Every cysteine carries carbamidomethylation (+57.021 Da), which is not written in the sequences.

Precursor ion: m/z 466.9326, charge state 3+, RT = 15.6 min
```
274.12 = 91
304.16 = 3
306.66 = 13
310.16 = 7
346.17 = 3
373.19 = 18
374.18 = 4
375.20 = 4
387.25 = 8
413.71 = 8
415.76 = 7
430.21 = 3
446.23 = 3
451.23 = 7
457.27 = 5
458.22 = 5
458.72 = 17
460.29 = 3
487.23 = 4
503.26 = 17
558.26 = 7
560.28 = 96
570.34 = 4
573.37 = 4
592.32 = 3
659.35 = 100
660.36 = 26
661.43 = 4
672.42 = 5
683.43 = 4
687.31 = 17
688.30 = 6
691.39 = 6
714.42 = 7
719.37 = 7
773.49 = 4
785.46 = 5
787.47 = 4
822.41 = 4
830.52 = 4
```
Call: SRRPDVDIVSVR, highly likely
PTMs: none | Chemical formula: C58H103N21O19 | Explained intensity: 6% | Bond coverage: 3 of 11 | Organism: Myxococcus xanthus | Observed mass: 1397.776 Da
Annotation:
  460.29 y4
  573.37 y5
  787.47 y7
  306.66 b5^2
  413.71 b7^2

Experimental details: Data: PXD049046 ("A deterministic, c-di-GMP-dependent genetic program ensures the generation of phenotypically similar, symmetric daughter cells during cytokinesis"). Species: Myxococcus xanthus. The sample: material: cells; treatment: biotin 100 µM and cephalexin 35 µg/ml; time: 4 h; medium: 1% CTT liquid medium; extract: streptavidin enrichment of biotinylated proteins, on-bead tryptic digest. Protease for the digest: trypsin. Note that the data were acquired on Orbitrap Exploris 480 with HCD fragmentation.